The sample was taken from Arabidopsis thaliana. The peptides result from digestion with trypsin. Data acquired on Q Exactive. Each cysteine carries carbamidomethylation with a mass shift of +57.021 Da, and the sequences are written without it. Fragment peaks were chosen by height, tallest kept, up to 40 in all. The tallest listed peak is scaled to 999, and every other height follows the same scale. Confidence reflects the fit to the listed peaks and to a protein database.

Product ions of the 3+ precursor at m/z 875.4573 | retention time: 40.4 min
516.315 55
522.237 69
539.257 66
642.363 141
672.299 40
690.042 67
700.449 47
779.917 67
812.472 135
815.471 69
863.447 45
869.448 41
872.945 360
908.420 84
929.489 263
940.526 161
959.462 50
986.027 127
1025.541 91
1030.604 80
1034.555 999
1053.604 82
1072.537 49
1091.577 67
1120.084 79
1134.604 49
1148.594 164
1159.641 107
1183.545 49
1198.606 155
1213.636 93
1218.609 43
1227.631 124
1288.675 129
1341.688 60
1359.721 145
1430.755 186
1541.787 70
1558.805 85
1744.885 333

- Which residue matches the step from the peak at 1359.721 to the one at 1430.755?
  The residue mass of alanine (A) is 71.037, which matches the gap of 71.034.

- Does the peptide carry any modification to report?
  No modifications to list.

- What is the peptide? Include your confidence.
  GLGTGGNPLLGEQAAEESKDAIANALK (prob. 0.99)

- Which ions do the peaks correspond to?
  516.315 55 y5
522.237 69 none
539.257 66 b7-H2O
642.363 141 none
672.299 40 none
690.042 67 none
700.449 47 y7
779.917 67 y15^2+
812.472 135 none
815.471 69 y8
863.447 45 none
869.448 41 parent-H2O^3+
872.945 360 y17^2+
908.420 84 none
929.489 263 y18^2+
940.526 161 none
959.462 50 none
986.027 127 y19^2+
1025.541 91 y20-H2O^2+
1030.604 80 y10
1034.555 999 y20^2+
1053.604 82 none
1072.537 49 none
1091.577 67 y21^2+
1120.084 79 y22^2+
1134.604 49 none
1148.594 164 y23^2+
1159.641 107 y11
1183.545 49 none
1198.606 155 none
1213.636 93 none
1218.609 43 y25-H2O^2+
1227.631 124 y25^2+
1288.675 129 y12
1341.688 60 y13-H2O
1359.721 145 y13
1430.755 186 y14
1541.787 70 y15-NH3
1558.805 85 y15
1744.885 333 y17